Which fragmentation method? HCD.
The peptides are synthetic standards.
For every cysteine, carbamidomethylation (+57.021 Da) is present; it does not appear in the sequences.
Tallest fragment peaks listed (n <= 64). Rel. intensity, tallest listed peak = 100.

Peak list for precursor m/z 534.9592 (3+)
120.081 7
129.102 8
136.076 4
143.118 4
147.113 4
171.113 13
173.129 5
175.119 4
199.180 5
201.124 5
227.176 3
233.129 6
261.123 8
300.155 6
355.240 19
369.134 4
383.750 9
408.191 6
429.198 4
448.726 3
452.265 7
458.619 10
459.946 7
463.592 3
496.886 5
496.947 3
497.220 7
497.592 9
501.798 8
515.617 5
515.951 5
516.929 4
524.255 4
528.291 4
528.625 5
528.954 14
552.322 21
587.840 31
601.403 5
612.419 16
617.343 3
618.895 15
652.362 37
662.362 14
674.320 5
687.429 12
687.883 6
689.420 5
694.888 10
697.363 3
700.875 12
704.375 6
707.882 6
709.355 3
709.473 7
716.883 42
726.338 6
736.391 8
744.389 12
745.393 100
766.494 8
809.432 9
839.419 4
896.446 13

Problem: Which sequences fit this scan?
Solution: LGEEATVLCVSRLR
Estimated probability: 99%

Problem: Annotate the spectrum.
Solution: 745.393 -> y13++, 716.883 -> y12++, 652.362 -> y11++, 587.840 -> y10++, 552.322 -> y9++, 528.954 -> parent-H2O+++, 171.113 -> b2, 736.391 -> y13-H2O++, 501.798 -> y8++, 452.265 -> y7++, 300.155 -> b3, 707.882 -> y12-H2O++, 201.124 -> int. TV, 173.129 -> int. TV-CO, 175.119 -> y1, 429.198 -> b4, 143.118 -> a2
Likely interfering peptide: ACHPFLLGPPLVRK (3+), giving 147.113 -> y1, 369.134 -> b3, 612.419 -> y5, 709.473 -> y6, 726.338 -> b6, 766.494 -> y7, 839.419 -> b7, 896.446 -> b8